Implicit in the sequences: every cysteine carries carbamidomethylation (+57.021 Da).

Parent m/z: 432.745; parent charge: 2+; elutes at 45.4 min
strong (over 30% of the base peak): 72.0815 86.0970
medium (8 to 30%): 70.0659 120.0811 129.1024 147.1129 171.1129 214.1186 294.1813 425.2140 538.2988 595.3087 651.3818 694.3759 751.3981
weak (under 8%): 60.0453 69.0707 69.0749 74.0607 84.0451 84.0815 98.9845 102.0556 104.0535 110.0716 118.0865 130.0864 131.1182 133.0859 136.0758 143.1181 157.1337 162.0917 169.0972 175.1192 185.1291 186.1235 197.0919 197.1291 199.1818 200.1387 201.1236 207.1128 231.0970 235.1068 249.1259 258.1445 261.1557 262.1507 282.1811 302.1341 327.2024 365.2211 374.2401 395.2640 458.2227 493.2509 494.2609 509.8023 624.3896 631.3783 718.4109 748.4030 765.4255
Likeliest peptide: LGVTEAFK
Confidence: very strong, 99%
Also possible: n/a
Chemical formula: C40H65N9O12 | Bonds covered: 7 of 7 | Organism: Homo sapiens | Neutral mass: 863.475 Da | Residues whose order the peaks leave open: none
Matched peaks:
m/z 147.1129: y1
m/z 294.1813: y2
m/z 365.2211: y3
m/z 494.2609: y4
m/z 595.3087: y5
m/z 694.3759: y6
m/z 751.3981: y7
m/z 171.1129: b2
m/z 129.1024: y1-H2O
m/z 130.0864: y1-NH3
m/z 143.1181: a2
m/z 201.1236: int VT
m/z 231.0970: int TE
m/z 258.1445: int GVT
m/z 302.1341: int TEA
m/z 72.0815: immonium V
m/z 74.0607: immonium T
m/z 84.0451: immonium E-H2O
m/z 84.0815: immonium K-NH3
m/z 86.0970: immonium L/I
m/z 102.0556: immonium E
m/z 120.0811: immonium F

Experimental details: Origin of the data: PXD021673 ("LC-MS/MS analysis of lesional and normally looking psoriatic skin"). organism=Homo sapiens. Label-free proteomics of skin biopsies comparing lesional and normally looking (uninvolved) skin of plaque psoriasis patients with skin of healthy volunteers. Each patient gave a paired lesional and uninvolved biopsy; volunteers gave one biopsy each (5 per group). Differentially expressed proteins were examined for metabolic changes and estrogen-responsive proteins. Punch biopsies homogenised in liquid nitrogen, SDC lysis with TCEP/chloroacetamide, trypsin digestion, SDB-RPS StageTip cleanup; nano-LC on C18 column (55 min gradient), Q Exactive Plus DDA with HCD, label-free MaxQuant quantification. Sample conditions: material: healthy skin; clinical group: healthy volunteer. Protein cleavage by trypsin. Acquired with HCD fragmentation.